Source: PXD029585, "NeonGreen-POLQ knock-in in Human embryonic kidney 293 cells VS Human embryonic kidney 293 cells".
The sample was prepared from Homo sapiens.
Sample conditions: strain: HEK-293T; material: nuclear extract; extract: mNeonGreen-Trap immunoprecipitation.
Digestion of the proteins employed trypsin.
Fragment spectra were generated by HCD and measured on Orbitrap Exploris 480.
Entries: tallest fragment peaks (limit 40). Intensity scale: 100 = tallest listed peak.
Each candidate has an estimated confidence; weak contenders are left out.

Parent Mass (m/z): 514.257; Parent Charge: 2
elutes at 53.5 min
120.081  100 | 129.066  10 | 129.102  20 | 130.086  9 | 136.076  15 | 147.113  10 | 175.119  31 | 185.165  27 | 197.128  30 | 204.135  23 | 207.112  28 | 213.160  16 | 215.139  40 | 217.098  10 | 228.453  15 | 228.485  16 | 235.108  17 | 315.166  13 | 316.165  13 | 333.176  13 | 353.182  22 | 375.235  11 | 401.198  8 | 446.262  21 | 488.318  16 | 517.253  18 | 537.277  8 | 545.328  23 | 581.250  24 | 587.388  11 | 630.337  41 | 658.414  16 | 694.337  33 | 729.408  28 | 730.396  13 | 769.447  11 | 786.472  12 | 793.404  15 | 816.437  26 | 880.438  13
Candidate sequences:
1) FSVLMQM[Oxidation]R, 0.55
2) FSVLM[Oxidation]QMR, 0.45
These differ only in where the modification sits.
Source protein: Tudor-interacting repair regulator protein (NUDT16L1, Q9BRJ7)
Protein's organism: Homo sapiens
Peak labels (best match):
* 120.081 = F immonium
* 175.119 = y1
* 207.112 = a2
* 217.098 = b2-H2O
* 235.108 = b2
* 316.165 = b3-H2O
* 517.253 = y4-CH4SO
* 581.250 = y4
* 630.337 = y5-CH4SO
* 694.337 = y5
* 729.408 = y6-CH4SO
* 793.404 = y6
* 816.437 = y7-CH4SO
* 880.438 = y7
Probable co-eluting peptide: EIQIVLEGK [z=2] - y1 147.113, y2 204.135, y3 333.176, y4 446.262, y5 545.328, y6 658.414, y7 786.472